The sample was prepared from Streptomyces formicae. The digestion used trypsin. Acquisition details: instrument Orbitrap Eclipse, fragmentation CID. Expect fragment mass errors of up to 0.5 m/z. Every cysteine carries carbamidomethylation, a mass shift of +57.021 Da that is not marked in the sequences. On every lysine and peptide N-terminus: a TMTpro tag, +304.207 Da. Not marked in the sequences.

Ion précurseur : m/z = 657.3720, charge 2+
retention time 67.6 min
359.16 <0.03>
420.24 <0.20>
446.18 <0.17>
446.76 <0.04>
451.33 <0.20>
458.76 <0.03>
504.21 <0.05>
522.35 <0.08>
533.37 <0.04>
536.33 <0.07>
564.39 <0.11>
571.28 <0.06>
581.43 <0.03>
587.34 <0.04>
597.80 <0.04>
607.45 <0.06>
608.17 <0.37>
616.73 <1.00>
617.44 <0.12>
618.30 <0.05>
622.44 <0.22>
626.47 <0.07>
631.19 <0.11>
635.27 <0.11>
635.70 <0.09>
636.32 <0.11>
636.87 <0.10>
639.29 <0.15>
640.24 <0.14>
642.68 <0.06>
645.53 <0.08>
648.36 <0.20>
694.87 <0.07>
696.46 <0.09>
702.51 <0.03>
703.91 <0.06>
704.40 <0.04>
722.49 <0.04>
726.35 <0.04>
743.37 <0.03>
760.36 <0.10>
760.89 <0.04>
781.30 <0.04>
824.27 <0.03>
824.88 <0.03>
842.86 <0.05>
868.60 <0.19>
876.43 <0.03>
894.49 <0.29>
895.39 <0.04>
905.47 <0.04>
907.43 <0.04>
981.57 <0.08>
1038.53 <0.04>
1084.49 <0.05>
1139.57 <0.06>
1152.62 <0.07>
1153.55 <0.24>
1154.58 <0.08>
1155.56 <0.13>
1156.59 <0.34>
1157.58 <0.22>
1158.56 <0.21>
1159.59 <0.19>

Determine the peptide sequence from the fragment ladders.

The precursor, m/z 657.3720 with charge state 2+, has neutral mass 1312.729 Da.

From the C-terminus, the y series, with water plus one proton (19.018) as its origin:
y(n) 446.18: +427.16 = a stretch of undetermined residues
y(n) 781.30: +335.12 = a stretch of undetermined residues
y(n) 894.49: +113.19 = L/I
Final y -> MH+: 419.25 = D with the terminal +304.21

Here is the b series, read from the N-terminus and starting from a proton (1.007):
b1 420.24: +419.23 = D with the terminal +304.21
b2 533.37: +113.13 = L/I
b3 696.46: +163.09 = Y
b5 868.60: +172.14 = a gap, perhaps A + T, or D + G
b6 981.57: +112.97 = L/I
b7 1038.53: +56.96 = G
b8 1139.57: +101.04 = T
Remainder from the last b ion to MH+ minus water: 156.16 = R

Reading, N- to C-terminus: DLY{172.14}LGTR (unresolved stretches are given as masses). Read L as L or I.

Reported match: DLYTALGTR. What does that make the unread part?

172.14: TA, 172.085 by calculation
Whole peptide: calculated 1312.731 Da, measured 1312.729.

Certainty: firm
Labelled peaks:
ion	m/z
b1	420.24
y4	446.18
b2	533.37
precursor-H2O 2+	648.36
b3	696.46
y7	781.30
b5	868.60
y8-H2O	876.43
y8	894.49
y8 isotope	895.39
b6	981.57
b7	1038.53
b8	1139.57